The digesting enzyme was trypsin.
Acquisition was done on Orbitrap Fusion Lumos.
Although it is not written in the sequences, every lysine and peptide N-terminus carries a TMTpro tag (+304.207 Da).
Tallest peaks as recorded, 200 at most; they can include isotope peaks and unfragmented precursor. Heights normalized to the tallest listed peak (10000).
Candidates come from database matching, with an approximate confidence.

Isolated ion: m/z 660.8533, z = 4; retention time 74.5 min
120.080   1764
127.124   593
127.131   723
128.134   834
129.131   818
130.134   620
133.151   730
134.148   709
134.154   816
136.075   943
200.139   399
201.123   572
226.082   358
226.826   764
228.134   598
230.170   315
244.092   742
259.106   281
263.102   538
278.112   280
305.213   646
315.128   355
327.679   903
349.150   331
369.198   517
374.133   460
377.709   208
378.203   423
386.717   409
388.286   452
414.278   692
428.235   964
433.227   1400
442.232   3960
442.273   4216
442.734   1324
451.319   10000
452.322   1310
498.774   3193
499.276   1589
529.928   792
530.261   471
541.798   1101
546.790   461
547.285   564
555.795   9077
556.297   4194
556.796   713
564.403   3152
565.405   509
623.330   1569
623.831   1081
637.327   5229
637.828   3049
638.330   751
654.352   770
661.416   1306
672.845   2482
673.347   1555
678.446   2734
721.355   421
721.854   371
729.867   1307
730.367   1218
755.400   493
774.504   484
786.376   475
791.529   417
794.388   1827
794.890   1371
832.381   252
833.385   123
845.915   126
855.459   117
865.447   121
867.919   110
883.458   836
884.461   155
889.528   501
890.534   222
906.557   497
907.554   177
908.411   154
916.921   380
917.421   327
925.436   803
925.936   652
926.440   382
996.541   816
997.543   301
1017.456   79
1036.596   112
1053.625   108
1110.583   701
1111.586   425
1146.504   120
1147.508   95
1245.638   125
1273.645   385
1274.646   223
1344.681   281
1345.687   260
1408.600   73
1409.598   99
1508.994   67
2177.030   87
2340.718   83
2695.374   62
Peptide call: HPDTQLNYANEFDLNIK, 99%
Mods: only the fixed ones
Molecular formula: C106[13C]14H184N26[15N]4O36
Intensity explained: 88%
Bonds covered: 15 of 16
Fragment ions: 451.319 y1; 555.795 b7 2+; 637.327 b8 2+; 442.273 b1; 556.297 b7 2+ iso1; 442.232 b5 2+; 498.774 b6 2+; 564.403 y2; 637.828 b8 2+ iso1; 678.446 y3; 672.845 b9 2+; 794.388 b11 2+; 120.080 immonium F; 499.276 b6 2+ iso1; 673.347 b9 2+ iso1; 433.227 b5-H2O 2+; 794.890 b11 2+ iso1; 442.734 b5 2+ iso1; 452.322 y1 iso1; 729.867 b10 2+; 730.367 b10 2+ iso1; 136.075 immonium Y; 327.679 b3 2+; 883.458 b5; 128.134 reporter; 129.131 reporter; 134.154 reporter; 996.541 b6; 925.436 b13 2+; 654.352 b3; 638.330 b8 2+ iso2; 244.092 internal NE; 133.151 reporter; 127.131 reporter; 556.796 b7 2+ iso2; 134.148 reporter; 1110.583 b7; 414.278 a1; 925.936 b13 2+ iso1; 305.213 intact tag; 130.134 reporter; 228.134 internal LN; 127.124 reporter; 547.285 b7-NH3 2+; 263.102 internal FD; 369.198 b4-H2O 2+; 565.405 y2 iso1; 889.528 y5-NH3; 906.557 y5; 755.400 b4; 774.504 y4-NH3; 546.790 b7-H2O 2+; 1111.586 b7 iso1; 378.203 b4 2+; 721.355 b10-NH3 2+; 791.529 y4; 200.139 internal LN-CO; 1273.645 b8; 926.440 b13 2+ iso2; 916.921 b13-NH3 2+; 721.854 b10-NH3 2+ iso1; 226.082 internal NE-H2O; 315.128 internal ANE; 349.150 internal NYA; 917.421 b13-NH3 2+ iso1; 997.543 b6 iso1; 1344.681 b9; 278.112 internal NY; 1345.687 b9 iso1; 1274.646 b8 iso1; 890.534 y5-NH3 iso1; 907.554 y5 iso1; 884.461 b5 iso1; 865.447 b5-H2O; 855.459 a5; 1036.596 y6-NH3; 867.919 b12 2+; 1053.625 y6